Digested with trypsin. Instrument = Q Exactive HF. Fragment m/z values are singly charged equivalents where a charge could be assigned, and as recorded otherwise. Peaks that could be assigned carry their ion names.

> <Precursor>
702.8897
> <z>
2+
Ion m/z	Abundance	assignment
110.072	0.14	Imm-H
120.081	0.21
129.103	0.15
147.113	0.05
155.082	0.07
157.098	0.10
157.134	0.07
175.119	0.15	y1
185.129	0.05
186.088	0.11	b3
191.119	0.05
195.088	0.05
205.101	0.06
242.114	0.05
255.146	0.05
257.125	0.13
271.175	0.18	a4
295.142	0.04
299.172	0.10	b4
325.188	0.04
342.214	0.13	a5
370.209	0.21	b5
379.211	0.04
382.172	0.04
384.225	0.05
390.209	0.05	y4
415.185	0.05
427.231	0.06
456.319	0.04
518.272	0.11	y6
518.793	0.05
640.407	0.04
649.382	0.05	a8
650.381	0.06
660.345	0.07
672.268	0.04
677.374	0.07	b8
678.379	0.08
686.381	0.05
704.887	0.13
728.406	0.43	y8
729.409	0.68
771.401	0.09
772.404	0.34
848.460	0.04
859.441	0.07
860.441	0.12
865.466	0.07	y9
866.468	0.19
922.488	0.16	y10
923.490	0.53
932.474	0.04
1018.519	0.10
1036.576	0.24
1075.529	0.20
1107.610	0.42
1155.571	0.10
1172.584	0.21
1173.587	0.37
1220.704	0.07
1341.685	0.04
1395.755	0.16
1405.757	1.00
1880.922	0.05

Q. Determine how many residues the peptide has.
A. Its length is 16 residues.

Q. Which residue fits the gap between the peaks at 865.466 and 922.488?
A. Here the gap is 57.022, a match for glycine (G) with its residue mass of 57.021.

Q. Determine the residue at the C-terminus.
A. R, that is, arginine.

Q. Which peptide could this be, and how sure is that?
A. GGAIALGHPLGASGAR
P(correct): 99%